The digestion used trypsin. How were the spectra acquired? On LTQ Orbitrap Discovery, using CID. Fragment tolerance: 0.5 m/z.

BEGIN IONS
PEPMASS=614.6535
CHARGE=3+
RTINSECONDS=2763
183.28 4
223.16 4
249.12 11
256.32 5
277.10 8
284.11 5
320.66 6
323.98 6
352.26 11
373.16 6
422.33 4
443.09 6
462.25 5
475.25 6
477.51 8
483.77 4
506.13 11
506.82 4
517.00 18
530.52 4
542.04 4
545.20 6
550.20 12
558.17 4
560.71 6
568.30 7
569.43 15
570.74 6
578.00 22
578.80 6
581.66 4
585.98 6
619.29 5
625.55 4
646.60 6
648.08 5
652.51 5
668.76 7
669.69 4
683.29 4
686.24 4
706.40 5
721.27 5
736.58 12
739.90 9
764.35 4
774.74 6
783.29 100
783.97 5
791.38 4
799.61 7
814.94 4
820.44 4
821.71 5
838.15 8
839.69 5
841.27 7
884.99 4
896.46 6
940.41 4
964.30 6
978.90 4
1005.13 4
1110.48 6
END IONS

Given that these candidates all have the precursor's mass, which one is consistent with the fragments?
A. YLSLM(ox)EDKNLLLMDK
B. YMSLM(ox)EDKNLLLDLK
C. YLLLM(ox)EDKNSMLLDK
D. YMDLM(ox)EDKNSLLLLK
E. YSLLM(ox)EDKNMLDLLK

Answer: A
Matches (b and y ions) = 12 for A, 3 for B, 9 for C, 7 for D and 8 for E.

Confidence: 99%
Peak identities:
  249.12 a2
  277.10 b2
  506.13 y4
  517.00 y13-H2O(3+) or y13-NH3(3+)
  619.29 y5
  683.29 y11(2+)
  739.90 y12(2+)
  783.29 y13(2+)
  1110.48 b9